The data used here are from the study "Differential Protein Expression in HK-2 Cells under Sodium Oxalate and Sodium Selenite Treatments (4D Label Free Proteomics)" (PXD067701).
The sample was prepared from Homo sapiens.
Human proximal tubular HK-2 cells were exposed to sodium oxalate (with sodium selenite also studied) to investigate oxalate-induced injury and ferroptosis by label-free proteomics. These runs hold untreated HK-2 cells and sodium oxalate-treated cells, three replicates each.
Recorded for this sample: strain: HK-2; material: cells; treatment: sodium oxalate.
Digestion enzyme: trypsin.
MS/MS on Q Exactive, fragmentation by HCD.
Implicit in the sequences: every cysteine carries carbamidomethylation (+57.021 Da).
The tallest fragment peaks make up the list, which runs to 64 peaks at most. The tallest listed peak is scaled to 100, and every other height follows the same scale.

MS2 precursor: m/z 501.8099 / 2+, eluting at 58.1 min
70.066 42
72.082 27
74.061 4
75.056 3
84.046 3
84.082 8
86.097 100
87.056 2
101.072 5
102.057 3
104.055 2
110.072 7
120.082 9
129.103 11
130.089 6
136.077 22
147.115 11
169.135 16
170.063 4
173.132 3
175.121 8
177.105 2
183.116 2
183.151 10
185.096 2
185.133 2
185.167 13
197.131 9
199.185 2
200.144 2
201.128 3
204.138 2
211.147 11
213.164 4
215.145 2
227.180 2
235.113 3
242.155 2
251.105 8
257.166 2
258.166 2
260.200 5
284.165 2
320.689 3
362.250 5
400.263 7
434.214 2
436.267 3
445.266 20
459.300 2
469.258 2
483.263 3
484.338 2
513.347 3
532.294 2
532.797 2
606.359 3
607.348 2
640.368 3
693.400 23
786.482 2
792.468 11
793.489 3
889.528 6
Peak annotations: 147.115 (y1), 260.200 (y2), 459.300 (y4), 693.400 (y6), 792.468 (y7), 889.528 (y8), 445.266 (y8^2+), 211.147 (b2), 129.103 (y1-H2O), 130.089 (y1-NH3), 183.151 (a2), 169.135 (internal PV-CO), 197.131 (internal PV), 242.155 (internal QL), 284.165 (internal PVS), 70.066 (P immonium), 72.082 (V immonium), 84.046 (Q-NH3 immonium), 84.082 (K-NH3 immonium), 86.097 (L/I immonium), 101.072 (Q immonium), 120.082 (F immonium)
Sequence: LPVSFAQLK
Estimated confidence: 0.99
Monoisotopic mass: 1001.5910 Da
Share of listed intensity explained: 68%
Cleavages seen: 6 of 8
Protein: Leucine-rich repeat-containing protein 59 (LRRC59, Q96AG4)
Location: 100-108
Species: Homo sapiens
Specificity: one end was not made by the enzyme